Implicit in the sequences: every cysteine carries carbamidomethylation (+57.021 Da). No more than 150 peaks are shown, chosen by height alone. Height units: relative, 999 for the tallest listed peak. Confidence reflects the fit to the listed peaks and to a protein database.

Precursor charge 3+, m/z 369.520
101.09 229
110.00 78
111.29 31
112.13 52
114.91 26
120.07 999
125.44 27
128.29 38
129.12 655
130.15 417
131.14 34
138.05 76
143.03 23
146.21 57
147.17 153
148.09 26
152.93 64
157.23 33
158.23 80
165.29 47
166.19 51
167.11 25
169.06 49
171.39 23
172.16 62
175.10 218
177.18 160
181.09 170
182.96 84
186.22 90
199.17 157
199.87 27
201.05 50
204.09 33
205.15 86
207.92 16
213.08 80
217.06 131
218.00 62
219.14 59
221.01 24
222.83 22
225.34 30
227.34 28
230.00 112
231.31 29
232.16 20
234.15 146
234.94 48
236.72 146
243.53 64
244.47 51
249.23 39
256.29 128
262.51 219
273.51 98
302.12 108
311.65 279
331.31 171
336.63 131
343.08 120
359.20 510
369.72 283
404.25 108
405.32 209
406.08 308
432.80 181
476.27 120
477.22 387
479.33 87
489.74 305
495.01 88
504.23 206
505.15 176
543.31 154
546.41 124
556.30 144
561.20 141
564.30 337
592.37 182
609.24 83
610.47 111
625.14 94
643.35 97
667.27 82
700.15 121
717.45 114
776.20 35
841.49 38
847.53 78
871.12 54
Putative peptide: GAGGFGGGGGTRR
Estimated confidence: almost certain
PTMs: none
Monoisotopic mass: 1105.5377 Da
Explained intensity: 36%
Residues the ladder does not order: G1-A2, G9-T11
Assignments: y1 +R = 175.10, y2 +R = 331.31, y5 +GGT = 546.41, y8 +GGG = 717.45, y8 2+ = 359.20, y9 2+ +F = 432.80, y11 2+ +GG = 489.74, b2 +GA = 129.12, b3 +G = 186.22, b7 = 504.23, b8 +G = 561.20, b8-H2O = 543.31, a2 = 101.09, y6 2+ or y10-H2O 3+ = 302.12, imm F = 120.07

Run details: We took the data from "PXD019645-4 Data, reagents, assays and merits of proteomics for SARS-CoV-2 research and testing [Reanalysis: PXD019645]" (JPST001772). The peptides result from digestion with trypsin. Analysis was carried out on Orbitrap Fusion Lumos. Fragment m/z values are accurate only to about 0.5.